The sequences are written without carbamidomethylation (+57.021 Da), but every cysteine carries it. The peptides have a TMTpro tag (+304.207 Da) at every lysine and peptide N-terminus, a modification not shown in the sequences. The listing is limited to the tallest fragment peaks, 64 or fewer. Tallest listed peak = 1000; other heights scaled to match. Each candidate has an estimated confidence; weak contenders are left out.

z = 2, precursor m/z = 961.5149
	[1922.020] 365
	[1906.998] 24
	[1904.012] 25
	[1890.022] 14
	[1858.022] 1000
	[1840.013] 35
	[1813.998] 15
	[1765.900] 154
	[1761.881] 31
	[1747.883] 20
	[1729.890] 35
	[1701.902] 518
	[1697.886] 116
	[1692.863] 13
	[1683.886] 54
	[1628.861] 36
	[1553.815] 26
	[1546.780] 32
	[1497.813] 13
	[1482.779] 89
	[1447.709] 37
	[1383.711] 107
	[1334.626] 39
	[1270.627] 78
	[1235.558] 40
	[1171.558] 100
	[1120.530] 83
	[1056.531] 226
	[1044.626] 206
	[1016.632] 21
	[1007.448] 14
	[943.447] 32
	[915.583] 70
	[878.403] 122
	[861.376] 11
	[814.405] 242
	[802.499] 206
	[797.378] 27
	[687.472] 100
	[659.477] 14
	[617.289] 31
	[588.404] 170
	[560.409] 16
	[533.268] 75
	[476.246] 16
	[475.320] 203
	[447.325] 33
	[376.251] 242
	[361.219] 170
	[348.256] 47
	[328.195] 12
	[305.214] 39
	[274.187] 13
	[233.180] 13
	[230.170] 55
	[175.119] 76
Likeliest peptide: AVLVDLEPGTM(ox)DSVR
Confidence in the match: 98%
Could also be: none found
Modified residues: oxidation on M11
Formula: C76[13C]7H141N19[15N]2O28S
Error: +0.1 ppm
Bond coverage: 11 of 14
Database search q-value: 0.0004
Observed mass: 1921.015 Da
Order taken from the database: P8-M11
Peaks accounted for: {"175.119": "y1+", "274.187": "y2+", "305.214": "tag ion", "348.256": "a1+", "361.219": "y3+", "376.251": "b1+", "447.325": "a2+", "475.320": "b2+", "476.246": "y4+", "560.409": "a3+", "588.404": "b3+", "659.477": "a4+", "687.472": "b4+", "802.499": "b5+", "814.405": "y8-CH4SO+", "861.376": "y8-NH3+", "878.403": "y8+", "915.583": "b6+", "943.447": "y9-CH4SO+", "1007.448": "y9+", "1016.632": "a7+", "1044.626": "b7+", "1056.531": "y10-CH4SO+", "1120.530": "y10+", "1171.558": "y11-CH4SO+", "1235.558": "y11+", "1270.627": "y12-CH4SO+", "1334.626": "y12+", "1383.711": "y13-CH4SO+", "1447.709": "y13+", "1482.779": "y14-CH4SO+", "1497.813": "b12-CH4SO+", "1546.780": "y14+", "1729.890": "b14-H2O+", "1922.020": "precursor+"}

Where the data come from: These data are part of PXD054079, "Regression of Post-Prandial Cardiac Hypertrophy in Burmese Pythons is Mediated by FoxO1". Organism: Python bivittatus. Sample details: material: heart ventricle tissue; mixed: pooled feeding timepoints (TMT multiplex). For digestion, trypsin was used. The data come from Q Exactive HF-X. The peak lists were processed by MaxQuant, which moves fragments of known charge to their 1+ m/z.